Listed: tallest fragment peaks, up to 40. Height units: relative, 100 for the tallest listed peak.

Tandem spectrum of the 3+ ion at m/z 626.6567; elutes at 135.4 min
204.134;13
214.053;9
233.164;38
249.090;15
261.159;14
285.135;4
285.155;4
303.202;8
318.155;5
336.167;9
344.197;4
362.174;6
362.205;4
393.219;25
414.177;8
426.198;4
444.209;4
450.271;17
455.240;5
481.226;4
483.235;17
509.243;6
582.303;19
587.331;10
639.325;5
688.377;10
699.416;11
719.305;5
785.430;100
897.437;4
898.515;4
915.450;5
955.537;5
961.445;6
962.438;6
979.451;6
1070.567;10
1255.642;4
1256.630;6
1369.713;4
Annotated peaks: 204.134 -> y2 +GK | 303.202 -> y3 +V | 450.271 -> y4 +F | 587.331 -> y5 +H | 688.377 -> y6 +T | 785.430 -> y7 +P | 393.219 -> y7^2+ | 898.515 -> y8 +I | 955.537 -> y9 +G | 1070.567 -> y10 +N(deam) | 1256.630 -> y12 +GE | 1369.713 -> y13 +L | 261.159 -> b2 +LF | 362.205 -> b3 +T | 509.243 -> b4 +M(ox) | 344.197 -> b3-H2O | 233.164 -> a2 | 249.090 -> int(TM(ox)) | 285.135 -> int(HF) | 318.155 -> int(PTH-H2O) | 336.167 -> int(PTH) | 362.174 -> int(TM(ox)L) | 483.235 -> int(PTHF) | 582.303 -> int(PTHFV) | 639.325 -> int(PTHFVG)
Best candidate: LFTM(ox)LGEN(deam)GIPTHFVGK
Match confidence: more likely than not, 80%
Could also be: LFTM(ox)LGENGIPTHFVGK with an M+1 precursor, less likely, 5%
Either deamidation, or the instrument picked a heavier isotope.
Protein: Phosphoribosylaminoimidazole-succinocarboxamide synthase (purC, Q8KDT4)
Residues: 57-73
Taxon: Chlorobaculum tepidum
Measured neutral mass: 1876.948 Da

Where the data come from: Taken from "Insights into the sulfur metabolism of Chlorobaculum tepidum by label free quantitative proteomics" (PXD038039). Species of origin: Chlorobaculum tepidum TLS. Recorded for this sample: material: whole cell lysate; time: 40 hours post incubation. Enzymatic digestion was performed using trypsin. Fragmentation | HCD.